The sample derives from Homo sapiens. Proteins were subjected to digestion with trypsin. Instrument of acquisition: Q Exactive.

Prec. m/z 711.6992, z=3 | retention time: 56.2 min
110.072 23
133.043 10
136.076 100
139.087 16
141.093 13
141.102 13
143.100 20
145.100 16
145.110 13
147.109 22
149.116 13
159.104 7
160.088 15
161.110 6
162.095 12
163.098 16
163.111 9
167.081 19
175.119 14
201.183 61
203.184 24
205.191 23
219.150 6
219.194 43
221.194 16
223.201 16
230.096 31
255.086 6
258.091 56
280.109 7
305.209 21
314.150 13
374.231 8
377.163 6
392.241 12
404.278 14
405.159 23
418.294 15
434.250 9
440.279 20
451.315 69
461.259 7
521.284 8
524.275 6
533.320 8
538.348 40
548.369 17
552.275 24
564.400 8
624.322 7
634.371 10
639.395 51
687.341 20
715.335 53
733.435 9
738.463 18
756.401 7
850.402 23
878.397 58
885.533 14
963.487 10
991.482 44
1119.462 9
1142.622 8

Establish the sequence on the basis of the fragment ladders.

The neutral mass is 2132.076 Da for the 3+ precursor at m/z 711.6992.

We read the y series from the C-terminus, starting from water plus a proton (19.018):
y1 451.315: +432.297 = K(+304.21)
y2 538.348: +87.033 = S
y3 639.395: +101.047 = T
y4 738.463: +99.068 = V
y5 885.533: +147.070 = F
y7 1142.622: +257.089 = a gap, perhaps C(+57.02) + P, or E + Q
The gap from the last y ion to the whole peptide (MH+) is 990.46, which corresponds to an unassigned stretch

We read the b series from the N-terminus, starting from a proton (1.007):
b1 392.241: +391.234 = S with the terminal +304.21
b2 552.275: +160.034 = C(+57.02)
b3 715.335: +163.060 = Y
b4 878.397: +163.062 = Y
b5 991.482: +113.085 = L/I

What the steps support is [iTRAQ8plex]-SC[Carbamidomethyl]YYL[257.089 Da]FVTSK[iTRAQ8plex]; they leave the rest open. L is written for L/I.

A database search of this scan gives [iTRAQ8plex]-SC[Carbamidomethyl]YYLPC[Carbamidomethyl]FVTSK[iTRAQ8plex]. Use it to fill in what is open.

PC[Carbamidomethyl] accounts for the 257.089 gap (calc. 257.083).
Whole peptide: calculated 2132.090 Da, measured 2132.076.

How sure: very strong, 99%
Peak identities:
133.043	immonium C(cam)
136.076	immonium Y
305.209	intact tag
392.241	b1
405.159	int(PC[Carbamidomethyl]F)
451.315	y1
524.275	a2
538.348	y2
552.275	b2
639.395	y3
687.341	a3
715.335	b3
738.463	y4
850.402	a4
878.397	b4
885.533	y5
963.487	a5
991.482	b5
1142.622	y7